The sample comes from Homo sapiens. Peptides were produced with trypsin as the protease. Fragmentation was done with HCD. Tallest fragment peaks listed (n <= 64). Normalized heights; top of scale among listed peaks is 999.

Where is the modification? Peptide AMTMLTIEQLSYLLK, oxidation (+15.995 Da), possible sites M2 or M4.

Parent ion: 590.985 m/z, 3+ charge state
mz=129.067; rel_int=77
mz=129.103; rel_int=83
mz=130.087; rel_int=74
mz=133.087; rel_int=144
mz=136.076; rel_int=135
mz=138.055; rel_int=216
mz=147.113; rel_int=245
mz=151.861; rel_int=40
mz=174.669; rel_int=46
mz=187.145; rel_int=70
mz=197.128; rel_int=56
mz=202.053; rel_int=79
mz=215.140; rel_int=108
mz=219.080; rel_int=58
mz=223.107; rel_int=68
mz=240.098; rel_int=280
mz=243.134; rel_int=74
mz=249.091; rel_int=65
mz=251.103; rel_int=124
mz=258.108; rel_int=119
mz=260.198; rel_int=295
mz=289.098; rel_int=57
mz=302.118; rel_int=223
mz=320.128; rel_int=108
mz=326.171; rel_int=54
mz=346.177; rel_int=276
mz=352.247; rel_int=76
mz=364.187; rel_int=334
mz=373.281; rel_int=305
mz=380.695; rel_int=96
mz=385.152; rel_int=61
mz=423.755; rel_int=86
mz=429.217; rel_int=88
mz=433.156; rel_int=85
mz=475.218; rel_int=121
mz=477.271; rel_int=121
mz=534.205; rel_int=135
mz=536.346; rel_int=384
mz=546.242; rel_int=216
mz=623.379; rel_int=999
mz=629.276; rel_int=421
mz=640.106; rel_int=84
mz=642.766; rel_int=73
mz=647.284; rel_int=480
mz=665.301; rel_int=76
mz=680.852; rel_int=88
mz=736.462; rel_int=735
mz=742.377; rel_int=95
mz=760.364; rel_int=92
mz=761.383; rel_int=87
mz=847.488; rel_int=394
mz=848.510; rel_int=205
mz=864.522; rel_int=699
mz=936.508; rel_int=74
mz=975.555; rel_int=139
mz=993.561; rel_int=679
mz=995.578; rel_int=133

AM(+15.99)TMLTIEQLSYLLK, with M2 as the site. The ion evidence from b2 at 219.080 and b3 at 320.128 matches a modified M2 and not a modification on M4.

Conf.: near certain
Peak identities:
ion	m/z
y1-H2O	129.103
y1-NH3	130.087
imm. Y	136.076
y1	147.113
y3++	187.145
internal LT-H2O	197.128
internal LT	215.140
b2	219.080
internal SY-CO	223.107
internal EQ-H2O	240.098
internal IE	243.134
internal M(+15.99)T	249.091
internal SY	251.103
internal EQ	258.108
y2	260.198
b3-H2O	302.118
b3	320.128
internal LSY-H2O	346.177
internal LSY	364.187
y3	373.281
y7-H2O++	423.755
b4-H2O	433.156
internal LSYL	477.271
y4	536.346
b5-H2O	546.242
y5	623.379
b6-H2O	647.284
b6	665.301
y6	736.462
y7-NH3	847.488
y7	864.522
y8-H2O	975.555
y8	993.561